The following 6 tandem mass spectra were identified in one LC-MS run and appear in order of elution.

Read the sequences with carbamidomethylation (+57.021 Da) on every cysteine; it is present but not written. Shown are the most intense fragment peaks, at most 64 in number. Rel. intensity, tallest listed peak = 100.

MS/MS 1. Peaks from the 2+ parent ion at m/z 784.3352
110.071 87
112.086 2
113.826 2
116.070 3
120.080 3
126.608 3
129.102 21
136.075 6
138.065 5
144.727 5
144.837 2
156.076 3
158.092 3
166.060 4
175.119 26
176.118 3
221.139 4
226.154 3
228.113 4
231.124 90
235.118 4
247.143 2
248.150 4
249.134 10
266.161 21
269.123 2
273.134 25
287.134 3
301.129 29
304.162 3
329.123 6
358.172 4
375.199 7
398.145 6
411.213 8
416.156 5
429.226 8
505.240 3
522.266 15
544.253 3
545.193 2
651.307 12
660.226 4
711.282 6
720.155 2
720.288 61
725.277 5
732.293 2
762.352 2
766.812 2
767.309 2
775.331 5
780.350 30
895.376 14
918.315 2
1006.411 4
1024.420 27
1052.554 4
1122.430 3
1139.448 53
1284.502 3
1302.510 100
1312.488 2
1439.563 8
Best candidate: KHYDEDEEFAER [0.99]
Modifications: none
Precursor error: -1.8 ppm
Intensity explained: 75%
Backbone bonds with an ion: 11 of 11
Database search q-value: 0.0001
Protein's organism: Escherichia coli
Neutral mass: 1566.656 Da
Explained peaks: 110.071 (Imm-H); 112.086 (Imm-R-NH3); 120.080 (Imm-F); 136.075 (Imm-Y); 158.092 (y1-NH3); 175.119 (y1); 248.150 (b2-H2O); 249.134 (b2-NH3); 266.161 (b2); 273.134 (internal-HY-CO); 287.134 (y2-NH3); 301.129 (internal-HY); 304.162 (y2); 358.172 (y3-NH3); 375.199 (y3); 411.213 (b3-H2O); 416.156 (internal-HYD); 429.226 (b3); 505.240 (y4-NH3); 522.266 (y4); 544.253 (b4); 651.307 (y5); 711.282 (y11-H2O(2+)); 720.288 (y11(2+)); 775.331 (parent-H2O(2+)); 780.350 (y6); 895.376 (y7); 1006.411 (y8-H2O); 1024.420 (y8); 1122.430 (y9-NH3); 1139.448 (y9); 1284.502 (y10-H2O); 1302.510 (y10); 1439.563 (y11)

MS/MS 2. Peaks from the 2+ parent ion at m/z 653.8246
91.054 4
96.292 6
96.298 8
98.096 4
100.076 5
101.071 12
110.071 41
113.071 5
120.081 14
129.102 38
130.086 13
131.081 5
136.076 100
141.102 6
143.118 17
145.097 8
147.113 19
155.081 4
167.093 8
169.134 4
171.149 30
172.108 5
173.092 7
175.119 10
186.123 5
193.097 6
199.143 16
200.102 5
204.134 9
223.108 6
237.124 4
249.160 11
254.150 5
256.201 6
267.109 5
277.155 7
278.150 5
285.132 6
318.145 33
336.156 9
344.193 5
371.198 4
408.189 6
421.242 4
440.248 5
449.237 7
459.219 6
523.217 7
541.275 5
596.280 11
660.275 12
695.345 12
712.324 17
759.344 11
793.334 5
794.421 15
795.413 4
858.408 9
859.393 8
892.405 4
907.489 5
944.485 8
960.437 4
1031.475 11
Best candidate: ATYIVVHDGM[Oxidation]GK [0.99]
Modifications: oxidation on M10
Precursor error: -3.1 ppm
Intensity explained: 63%
Backbone bonds with an ion: 9 of 11
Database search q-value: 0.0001
Protein's organism: Escherichia coli
Neutral mass: 1305.635 Da
Explained peaks: 110.071 (Imm-H); 129.102 (y1-H2O); 130.086 (y1-NH3); 136.076 (Imm-Y); 145.097 (a2); 147.113 (y1); 155.081 (b2-H2O); 171.149 (internal-VV-CO); 173.092 (b2); 186.123 (y2-H2O); 199.143 (internal-VV); 204.134 (y2); 249.160 (internal-YI-CO); 277.155 (internal-YI); 318.145 (b3-H2O); 336.156 (b3); 344.193 (y4-CH4SO); 408.189 (y4); 421.242 (a4); 449.237 (b4); 459.219 (y5-CH4SO); 523.217 (y5); 596.280 (y6-CH4SO); 660.275 (y6); 695.345 (y7-CH4SO); 759.344 (y7); 858.408 (y8)

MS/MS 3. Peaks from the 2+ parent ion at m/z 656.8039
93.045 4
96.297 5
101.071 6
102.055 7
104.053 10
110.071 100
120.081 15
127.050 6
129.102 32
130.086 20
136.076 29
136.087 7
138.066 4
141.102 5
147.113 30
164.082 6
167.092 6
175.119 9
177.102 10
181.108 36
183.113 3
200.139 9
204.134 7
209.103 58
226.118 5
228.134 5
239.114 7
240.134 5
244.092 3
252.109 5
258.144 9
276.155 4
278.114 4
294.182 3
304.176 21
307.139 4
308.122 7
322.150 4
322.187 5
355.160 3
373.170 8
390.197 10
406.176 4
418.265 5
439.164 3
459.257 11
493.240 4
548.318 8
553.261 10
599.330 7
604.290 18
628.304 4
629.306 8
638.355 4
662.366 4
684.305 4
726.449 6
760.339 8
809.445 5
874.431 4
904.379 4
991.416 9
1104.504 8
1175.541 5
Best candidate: HAISGYMYNEK [0.99]
Modifications: none
Precursor error: +1.1 ppm
Intensity explained: 67%
Backbone bonds with an ion: 9 of 10
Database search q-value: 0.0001
Protein's organism: Escherichia coli
Neutral mass: 1311.593 Da
Explained peaks: 102.055 (Imm-E); 104.053 (Imm-M); 110.071 (Imm-H); 129.102 (y1-H2O); 130.086 (y1-NH3); 136.076 (Imm-Y); 147.113 (y1); 181.108 (a2); 209.103 (b2); 244.092 (internal-NE); 258.144 (y2-H2O); 276.155 (y2); 278.114 (internal-YN); 304.176 (b3-H2O); 308.122 (internal-SGY); 322.187 (b3); 373.170 (y3-NH3); 390.197 (y3); 439.164 (internal-SGYM); 553.261 (y4); 629.306 (b6); 684.305 (y5); 760.339 (b7); 904.379 (y7); 991.416 (y8); 1104.504 (y9); 1175.541 (y10)

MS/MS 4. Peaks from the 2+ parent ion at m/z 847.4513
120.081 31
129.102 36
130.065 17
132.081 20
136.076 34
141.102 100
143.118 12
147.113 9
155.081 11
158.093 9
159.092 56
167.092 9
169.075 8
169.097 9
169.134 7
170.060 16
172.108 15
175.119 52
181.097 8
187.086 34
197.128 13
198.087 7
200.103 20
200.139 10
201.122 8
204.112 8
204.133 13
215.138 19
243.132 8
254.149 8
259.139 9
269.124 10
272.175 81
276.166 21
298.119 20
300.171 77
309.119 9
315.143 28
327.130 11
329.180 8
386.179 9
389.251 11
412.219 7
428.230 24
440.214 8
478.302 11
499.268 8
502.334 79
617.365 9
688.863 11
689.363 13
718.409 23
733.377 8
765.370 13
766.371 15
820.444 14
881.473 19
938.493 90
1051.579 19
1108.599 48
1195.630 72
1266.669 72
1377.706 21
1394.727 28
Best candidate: LWQASGLGYTDLITR [0.98]
Modifications: none
Precursor error: +2.7 ppm
Intensity explained: 66%
Backbone bonds with an ion: 13 of 14
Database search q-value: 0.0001
Protein's organism: Escherichia coli
Neutral mass: 1692.888 Da
Explained peaks: 136.076 (Imm-Y); 158.093 (y1-NH3); 159.092 (Imm-W); 172.108 (internal-QA-CO); 175.119 (y1); 197.128 (internal-IT-H2O); 200.103 (internal-QA); 215.138 (internal-IT); 259.139 (y2-NH3); 272.175 (a2); 276.166 (y2); 300.171 (b2); 315.143 (internal-WQ); 329.180 (internal-ASGL); 389.251 (y3); 428.230 (b3); 499.268 (b4); 502.334 (y4); 617.365 (y5); 688.863 (y13-H2O(2+)); 689.363 (y13-H2O(2+) 13C); 718.409 (y6); 881.473 (y7); 938.493 (y8); 1051.579 (y9); 1108.599 (y10); 1195.630 (y11); 1266.669 (y12); 1377.706 (y13-NH3); 1394.727 (y13)

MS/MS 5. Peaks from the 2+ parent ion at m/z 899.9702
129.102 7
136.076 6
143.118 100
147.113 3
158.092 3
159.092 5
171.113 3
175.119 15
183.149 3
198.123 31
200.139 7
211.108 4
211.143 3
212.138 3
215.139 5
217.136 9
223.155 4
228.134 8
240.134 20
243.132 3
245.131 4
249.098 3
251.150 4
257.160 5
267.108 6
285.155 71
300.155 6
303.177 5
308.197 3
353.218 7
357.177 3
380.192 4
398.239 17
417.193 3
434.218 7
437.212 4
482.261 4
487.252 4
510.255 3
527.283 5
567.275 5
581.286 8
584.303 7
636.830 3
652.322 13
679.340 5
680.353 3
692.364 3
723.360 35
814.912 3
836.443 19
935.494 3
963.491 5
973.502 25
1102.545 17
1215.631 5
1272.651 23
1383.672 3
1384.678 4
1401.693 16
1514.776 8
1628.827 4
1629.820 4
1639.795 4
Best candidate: VANLEAQLAEAQTRER [0.90]
Modifications: none
Precursor error: -4.2 ppm
Intensity explained: 51%
Backbone bonds with an ion: 5 of 15
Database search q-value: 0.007
Protein's organism: Escherichia coli
Neutral mass: 1797.926 Da
Explained peaks: 143.118 (a2); 158.092 (y1-NH3); 171.113 (b2); 175.119 (y1); 200.139 (internal-NL-CO); 215.139 (internal-LE-CO); 228.134 (internal-NL); 243.132 (internal-LE); 257.160 (a3); 285.155 (b3); 357.177 (internal-NLE); 398.239 (b4); 510.255 (b5-NH3); 527.283 (b5); 581.286 (b6-NH3); 636.830 (y11(2+)); 692.364 (y12-H2O(2+)); 814.912 (y14(2+)); 1272.651 (y11); 1383.672 (y12-H2O); 1384.678 (y12-NH3); 1401.693 (y12); 1514.776 (y13); 1628.827 (y14); 1629.820 (y14 13C)

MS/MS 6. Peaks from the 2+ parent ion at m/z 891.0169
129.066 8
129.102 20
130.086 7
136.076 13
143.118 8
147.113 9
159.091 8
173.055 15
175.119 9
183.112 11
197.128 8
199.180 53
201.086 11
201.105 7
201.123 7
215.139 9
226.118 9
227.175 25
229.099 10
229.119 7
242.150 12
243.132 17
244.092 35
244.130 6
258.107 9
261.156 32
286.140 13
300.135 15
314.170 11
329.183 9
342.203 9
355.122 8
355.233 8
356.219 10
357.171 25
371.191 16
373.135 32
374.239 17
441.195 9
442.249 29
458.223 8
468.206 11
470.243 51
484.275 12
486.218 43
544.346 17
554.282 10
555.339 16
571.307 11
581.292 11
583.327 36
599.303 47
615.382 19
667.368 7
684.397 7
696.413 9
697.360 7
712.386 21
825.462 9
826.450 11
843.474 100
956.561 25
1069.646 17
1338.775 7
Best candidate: IIDGAELLIPMAGLINK [0.99]
Modifications: none
Precursor error: +1.3 ppm
Intensity explained: 65%
Backbone bonds with an ion: 11 of 16
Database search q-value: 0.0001
Protein's organism: Escherichia coli
Neutral mass: 1780.019 Da
Explained peaks: 129.102 (y1-H2O); 130.086 (y1-NH3); 147.113 (y1); 199.180 (a2); 227.175 (b2); 242.150 (internal-AGL); 244.092 (internal-DGA); 244.130 (y2-NH3); 258.107 (internal-GAE); 261.156 (y2); 286.140 (internal-IDG); 300.135 (internal-PMA); 314.170 (internal-AEL); 342.203 (b3); 355.233 (internal-AGLI); 356.219 (internal-ELL); 371.191 (internal-GAEL); 373.135 (internal-DGAE); 374.239 (y3); 470.243 (internal-PMAGL); 544.346 (y5); 571.307 (a6); 581.292 (b6-H2O); 583.327 (internal-PMAGLI); 599.303 (b6); 615.382 (y6); 684.397 (a7); 712.386 (b7); 826.450 (y8-NH3); 843.474 (y8); 956.561 (y9); 1069.646 (y10)

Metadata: Sample organism: Escherichia coli. Digestion of the proteins employed trypsin. The instrument was Q Exactive, and the fragmentation method was HCD.